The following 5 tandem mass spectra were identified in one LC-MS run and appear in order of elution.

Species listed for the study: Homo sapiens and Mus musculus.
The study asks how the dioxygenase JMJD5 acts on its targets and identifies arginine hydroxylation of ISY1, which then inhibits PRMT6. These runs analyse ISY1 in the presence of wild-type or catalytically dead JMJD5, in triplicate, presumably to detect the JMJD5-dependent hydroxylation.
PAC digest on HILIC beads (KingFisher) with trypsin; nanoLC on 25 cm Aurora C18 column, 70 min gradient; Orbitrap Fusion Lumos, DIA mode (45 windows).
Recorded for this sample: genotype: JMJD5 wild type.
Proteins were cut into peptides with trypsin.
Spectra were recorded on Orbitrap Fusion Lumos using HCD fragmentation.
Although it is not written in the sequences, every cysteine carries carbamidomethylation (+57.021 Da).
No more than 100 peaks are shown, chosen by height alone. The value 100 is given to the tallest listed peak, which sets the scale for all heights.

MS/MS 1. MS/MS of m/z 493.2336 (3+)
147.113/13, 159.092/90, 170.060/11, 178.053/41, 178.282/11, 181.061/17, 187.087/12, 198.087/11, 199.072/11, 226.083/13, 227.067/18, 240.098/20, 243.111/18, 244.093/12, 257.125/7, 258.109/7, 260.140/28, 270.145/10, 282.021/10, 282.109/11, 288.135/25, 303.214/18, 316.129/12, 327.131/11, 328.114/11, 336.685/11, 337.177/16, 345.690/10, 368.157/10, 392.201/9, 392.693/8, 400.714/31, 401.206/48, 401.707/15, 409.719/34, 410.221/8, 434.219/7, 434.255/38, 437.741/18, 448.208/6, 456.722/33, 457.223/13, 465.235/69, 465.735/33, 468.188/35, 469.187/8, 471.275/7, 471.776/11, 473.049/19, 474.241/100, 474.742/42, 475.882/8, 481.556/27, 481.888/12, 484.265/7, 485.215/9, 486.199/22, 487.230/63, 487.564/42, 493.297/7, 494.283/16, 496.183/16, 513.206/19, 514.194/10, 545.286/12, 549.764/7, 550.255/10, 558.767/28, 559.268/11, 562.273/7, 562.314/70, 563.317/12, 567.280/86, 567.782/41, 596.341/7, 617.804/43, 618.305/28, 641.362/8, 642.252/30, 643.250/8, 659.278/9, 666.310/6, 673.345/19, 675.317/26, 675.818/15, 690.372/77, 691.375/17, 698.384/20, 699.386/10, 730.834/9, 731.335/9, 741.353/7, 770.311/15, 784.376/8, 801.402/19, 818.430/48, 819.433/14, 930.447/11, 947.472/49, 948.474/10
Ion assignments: 147.113 y1 +K, 303.214 y2 +R, 434.255 y3 +M, 562.314 y4 +Q, 690.372 y5 +Q, 345.690 y5^2, 818.430 y6 +Q, 409.719 y6^2, 947.472 y7 +E, 474.241 y7^2, 567.280 y8^2 +W, 617.804 y9^2 +T, 675.317 y10^2 +D, 244.093 b2 +QD, 545.286 y4-NH3, 673.345 y5-NH3, 337.177 y5-NH3^2, 801.402 y6-NH3, 401.206 y6-NH3^2, 930.447 y7-NH3, 465.235 y7-H2O^2, 558.767 y8-NH3^2, 666.310 y10-H2O^2, 226.083 b2-H2O, 227.067 b2-NH3, 327.131 b3-H2O, 328.114 b3-NH3, 513.206 b4-H2O, 514.194 b4-NH3, 642.252 b5-H2O, 770.311 b6-H2O, 487.230 parent-H2O^3, 240.098 int EQ-H2O, 257.125 int QQ, 258.109 int EQ, 260.140 int TW-CO, 288.135 int TW, 316.129 int WE, 159.092 imm. W, 401.707 y6-NH3^2+i, 410.221 y6^2+i, 465.735 y7-H2O^2+i, 474.742 y7^2+i, 487.564 parent-H2O^3+i, 559.268 y8-NH3^2+i, 563.317 y4+i, 567.782 y8^2+i, 618.305 y9^2+i, 643.250 b5-H2O+i, 675.818 y10^2+i, 691.375 y5+i, 819.433 y6+i, 948.474 y7+i
ID: QDTWEQQQMRK (confidence 99%)
Elemental formula: C61H96N20O21S
Backbone bonds with an ion: 10 of 10
Protein's organism: Homo sapiens
Order not fixed by the main ion series: none

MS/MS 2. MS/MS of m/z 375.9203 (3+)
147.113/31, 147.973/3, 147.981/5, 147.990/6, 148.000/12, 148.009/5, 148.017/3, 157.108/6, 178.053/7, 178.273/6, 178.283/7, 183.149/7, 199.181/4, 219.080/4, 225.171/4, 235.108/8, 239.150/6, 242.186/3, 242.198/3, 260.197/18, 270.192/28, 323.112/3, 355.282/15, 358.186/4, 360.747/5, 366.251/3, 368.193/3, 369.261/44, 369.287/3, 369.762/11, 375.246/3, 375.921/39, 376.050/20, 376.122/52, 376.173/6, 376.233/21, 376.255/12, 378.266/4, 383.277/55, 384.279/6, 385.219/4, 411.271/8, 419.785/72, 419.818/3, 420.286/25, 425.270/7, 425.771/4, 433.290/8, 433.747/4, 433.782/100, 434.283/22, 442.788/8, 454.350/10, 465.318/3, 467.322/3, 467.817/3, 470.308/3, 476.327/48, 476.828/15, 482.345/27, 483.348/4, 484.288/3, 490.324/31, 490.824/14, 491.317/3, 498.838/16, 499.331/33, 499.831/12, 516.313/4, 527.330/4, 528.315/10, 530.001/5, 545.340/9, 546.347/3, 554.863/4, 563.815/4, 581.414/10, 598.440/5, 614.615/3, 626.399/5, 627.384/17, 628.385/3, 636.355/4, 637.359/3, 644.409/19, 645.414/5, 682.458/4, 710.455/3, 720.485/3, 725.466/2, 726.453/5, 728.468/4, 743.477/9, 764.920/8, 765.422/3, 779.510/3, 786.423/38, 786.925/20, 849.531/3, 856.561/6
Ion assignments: 147.113 y1 +K, 260.197 y2 +L, 545.340 y4 +RE, 644.409 y5 +V, 743.477 y6 +V, 856.561 y7 +L, 270.192 b2 +RL, 383.277 b3 +L, 482.345 b4 +V, 581.414 b5 +V, 369.261 b6^2 +R, 433.782 b7^2 +E, 490.324 b8^2 +L, 242.186 y2-H2O, 527.330 y4-H2O, 528.315 y4-NH3, 626.399 y5-H2O, 627.384 y5-NH3, 725.466 y6-H2O, 726.453 y6-NH3, 366.251 b3-NH3, 465.318 b4-NH3, 720.485 b6-NH3, 360.747 b6-NH3^2, 849.531 b7-NH3, 425.270 b7-NH3^2, 242.198 a2, 355.282 a3, 454.350 a4, 375.921 parent^3, 385.219 int VRE, 484.288 int VVRE, 369.762 b6^2+i, 384.279 b3+i, 425.771 b7-NH3^2+i, 434.283 b7^2+i, 483.348 b4+i, 490.824 b8^2+i, 546.347 y4+i, 628.385 y5-NH3+i, 645.414 y5+i
ID: RLLVVRELK (confidence 99%)
Elemental formula: C51H96N16O12
Backbone bonds with an ion: 7 of 8
Protein's organism: Homo sapiens
Order not fixed by the main ion series: R1-L2

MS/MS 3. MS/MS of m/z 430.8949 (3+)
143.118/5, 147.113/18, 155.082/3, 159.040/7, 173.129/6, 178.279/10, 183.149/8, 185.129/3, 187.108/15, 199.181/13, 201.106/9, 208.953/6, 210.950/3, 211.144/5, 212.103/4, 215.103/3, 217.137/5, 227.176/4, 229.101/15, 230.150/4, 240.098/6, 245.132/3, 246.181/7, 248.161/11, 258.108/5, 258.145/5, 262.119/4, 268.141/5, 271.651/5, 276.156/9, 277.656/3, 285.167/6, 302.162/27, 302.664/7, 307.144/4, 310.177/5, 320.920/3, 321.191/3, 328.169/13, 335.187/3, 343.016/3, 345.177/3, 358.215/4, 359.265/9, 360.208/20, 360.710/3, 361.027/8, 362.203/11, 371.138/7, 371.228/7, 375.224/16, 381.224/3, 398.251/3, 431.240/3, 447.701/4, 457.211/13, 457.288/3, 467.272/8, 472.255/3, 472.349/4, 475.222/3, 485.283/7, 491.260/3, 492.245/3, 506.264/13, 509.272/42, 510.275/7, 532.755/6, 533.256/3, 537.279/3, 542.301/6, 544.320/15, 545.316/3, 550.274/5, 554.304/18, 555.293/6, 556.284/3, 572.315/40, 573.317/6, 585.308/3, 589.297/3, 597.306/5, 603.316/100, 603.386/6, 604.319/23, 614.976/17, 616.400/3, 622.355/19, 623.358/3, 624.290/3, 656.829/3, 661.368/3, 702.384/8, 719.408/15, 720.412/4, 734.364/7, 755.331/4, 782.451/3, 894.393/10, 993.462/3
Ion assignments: 147.113 y1 +K, 310.177 y2 +Y, 597.306 y5 +GVM, 734.364 y6 +H, 894.393 y7 +C, 447.701 y7^2, 993.462 y8 +V, 532.755 y9^2 +A, 589.297 y10^2 +L, 227.176 b2 +IL, 199.181 a2, 533.256 y9^2+i
ID: ILAVCHGVMYK (confidence 90%)
Elemental formula: C58H95N15O14S2
Backbone bonds with an ion: 8 of 10
Order not fixed by the main ion series: G7-M9

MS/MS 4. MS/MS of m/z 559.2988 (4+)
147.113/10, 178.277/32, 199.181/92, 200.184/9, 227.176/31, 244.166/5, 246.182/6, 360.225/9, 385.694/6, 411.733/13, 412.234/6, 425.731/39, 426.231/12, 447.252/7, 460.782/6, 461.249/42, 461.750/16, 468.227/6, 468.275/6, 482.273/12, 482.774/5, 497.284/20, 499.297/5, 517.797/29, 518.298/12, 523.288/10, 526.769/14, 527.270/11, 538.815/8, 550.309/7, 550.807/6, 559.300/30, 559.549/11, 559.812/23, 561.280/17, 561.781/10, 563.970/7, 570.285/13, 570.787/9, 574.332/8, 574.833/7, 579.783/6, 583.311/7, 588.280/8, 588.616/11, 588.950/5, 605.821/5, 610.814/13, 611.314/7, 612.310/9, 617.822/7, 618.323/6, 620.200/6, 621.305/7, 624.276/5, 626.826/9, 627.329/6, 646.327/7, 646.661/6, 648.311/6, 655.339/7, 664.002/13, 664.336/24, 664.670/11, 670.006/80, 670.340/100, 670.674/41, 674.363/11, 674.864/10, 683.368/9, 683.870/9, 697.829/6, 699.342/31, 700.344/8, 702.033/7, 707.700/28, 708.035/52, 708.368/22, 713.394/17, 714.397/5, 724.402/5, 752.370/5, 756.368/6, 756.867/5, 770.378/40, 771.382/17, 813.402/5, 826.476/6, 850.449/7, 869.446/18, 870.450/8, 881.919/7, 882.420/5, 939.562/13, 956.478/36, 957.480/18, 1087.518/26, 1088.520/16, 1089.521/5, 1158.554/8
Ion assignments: 147.113 y1 +K, 246.182 y2 +V, 360.225 y3 +N, 497.284 y4 +H, 612.310 y5 +D, 699.342 y6 +S, 770.378 y7 +A, 385.694 y7^2, 869.446 y8 +V, 956.478 y9 +S, 1087.518 y10 +M, 1158.554 y11 +A, 579.783 y11^2, 648.311 y12^2 +H, 646.327 y18^3, 670.006 y19^3 +A, 707.700 y20^3 +L, 227.176 b2 +LL, 939.562 b9, 538.815 b10^2 +H, 574.332 b11^2 +A, 683.368 b13^2 +MS, 752.370 y7-H2O, 674.363 b13-H2O^2, 199.181 a2, 559.300 parent^4, 200.184 a2+i, 559.549 parent^4+i, 574.833 b11^2+i, 646.661 y18^3+i, 670.340 y19^3+i, 670.674 y19^3+2i, 674.864 b13-H2O^2+i, 683.870 b13^2+i, 700.344 y6+i, 708.035 y20^3+i, 708.368 y20^3+2i, 771.382 y7+i, 870.450 y8+i, 957.480 y9+i, 1088.520 y10+i, 1089.521 y10+2i
ID: LLASVRALDHAMSVASDHNVK (confidence 99%)
Elemental formula: C95H160N30O30S
Backbone bonds with an ion: 15 of 20
Protein's organism: Homo sapiens
Order not fixed by the main ion series: S4-D9

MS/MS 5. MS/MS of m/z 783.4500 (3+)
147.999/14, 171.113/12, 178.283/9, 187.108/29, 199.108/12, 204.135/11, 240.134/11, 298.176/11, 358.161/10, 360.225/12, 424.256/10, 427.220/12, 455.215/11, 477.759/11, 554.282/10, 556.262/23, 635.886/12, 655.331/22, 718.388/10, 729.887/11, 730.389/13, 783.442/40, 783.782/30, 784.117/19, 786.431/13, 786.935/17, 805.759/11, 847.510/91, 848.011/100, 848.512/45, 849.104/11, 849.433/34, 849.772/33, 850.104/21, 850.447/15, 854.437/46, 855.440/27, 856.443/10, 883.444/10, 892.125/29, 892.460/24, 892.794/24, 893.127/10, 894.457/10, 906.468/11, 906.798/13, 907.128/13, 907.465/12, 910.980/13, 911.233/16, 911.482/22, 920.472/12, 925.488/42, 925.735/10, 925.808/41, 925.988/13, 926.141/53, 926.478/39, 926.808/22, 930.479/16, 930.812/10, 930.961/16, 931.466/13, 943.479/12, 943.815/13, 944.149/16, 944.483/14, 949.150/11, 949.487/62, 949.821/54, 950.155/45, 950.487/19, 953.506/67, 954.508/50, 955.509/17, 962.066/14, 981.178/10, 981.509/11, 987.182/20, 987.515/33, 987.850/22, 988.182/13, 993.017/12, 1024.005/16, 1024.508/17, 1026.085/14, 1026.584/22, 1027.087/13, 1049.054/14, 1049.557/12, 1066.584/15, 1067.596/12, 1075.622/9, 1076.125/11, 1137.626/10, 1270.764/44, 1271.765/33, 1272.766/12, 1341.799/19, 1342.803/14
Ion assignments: 204.135 y2 +GK, 360.225 y4 +GV, 1270.764 y12, 635.886 y12^2, 1341.799 y13 +A, 847.510 y17^2, 1026.085 y20^2 +EEV, 1075.622 y21^2 +V, 199.108 b2 +TP, 298.176 b3 +V, 427.220 b4 +E, 556.262 b5 +E, 655.331 b6 +V, 894.457 b9 +PAA, 187.108 y2-NH3, 171.113 a2, 240.134 int PAA, 358.161 int VEE, 424.256 int PAAIA, 455.215 int PVEE, 554.282 int PVEEV, 848.011 y17^2+i, 848.512 y17^2+2i, 1026.584 y20^2+i, 1027.087 y20^2+2i, 1076.125 y21^2+i, 1271.765 y12+i, 1272.766 y12+2i, 1342.803 y13+i
ID: TPVEEVPAAIAPFQGRVLIGVGK (confidence 99%)
Elemental formula: C108H178N28O30
Backbone bonds with an ion: 10 of 22
Order not fixed by the main ion series: T1-P2, P7-A9, P12-I19, G20-V21, G22-K23